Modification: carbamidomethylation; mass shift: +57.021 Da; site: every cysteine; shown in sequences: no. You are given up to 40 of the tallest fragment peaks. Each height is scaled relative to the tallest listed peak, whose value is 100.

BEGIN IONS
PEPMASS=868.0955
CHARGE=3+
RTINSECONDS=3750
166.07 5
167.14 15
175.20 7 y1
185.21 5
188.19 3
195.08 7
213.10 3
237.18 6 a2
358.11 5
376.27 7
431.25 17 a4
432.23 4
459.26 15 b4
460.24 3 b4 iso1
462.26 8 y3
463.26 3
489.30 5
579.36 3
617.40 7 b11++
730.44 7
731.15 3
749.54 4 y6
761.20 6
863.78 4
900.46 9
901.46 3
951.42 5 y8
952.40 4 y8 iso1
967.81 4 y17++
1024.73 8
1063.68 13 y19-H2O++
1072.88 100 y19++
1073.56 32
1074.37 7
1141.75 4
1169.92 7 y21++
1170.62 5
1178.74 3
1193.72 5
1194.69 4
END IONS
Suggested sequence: TYGHPIVLRPVSSEDAMTADWTR
Probability: 0.90
Other contenders: none close
PTMs: none
Elemental formula: C114H176N32O36S
Monoisotopic mass: 2601.2646 Da
Precursor mass error: +0.0 ppm
Bond coverage: 8 of 22
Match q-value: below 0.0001
Species: Mycolicibacterium smegmatis
Precursor neutral mass: 2601.265 Da
Stretches of unproven order: T1-Y2, G3-H4, P5-I6, V7-V11, S12-D15, A16-M17, T18-D20, W21-T22

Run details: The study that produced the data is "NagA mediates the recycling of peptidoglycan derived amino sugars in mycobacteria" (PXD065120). The sample was prepared from Mycolicibacterium smegmatis. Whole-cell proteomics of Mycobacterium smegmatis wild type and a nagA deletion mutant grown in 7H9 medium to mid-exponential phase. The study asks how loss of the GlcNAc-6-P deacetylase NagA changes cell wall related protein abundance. Conditions of this sample: material: whole cells; medium: Middlebrook 7H9; time: mid-exponential phase (OD600 0.8); genotype: wild type. The proteins underwent trypsin digestion. Measured on Orbitrap Fusion. The fragment scans are low resolution (about ±0.5 m/z).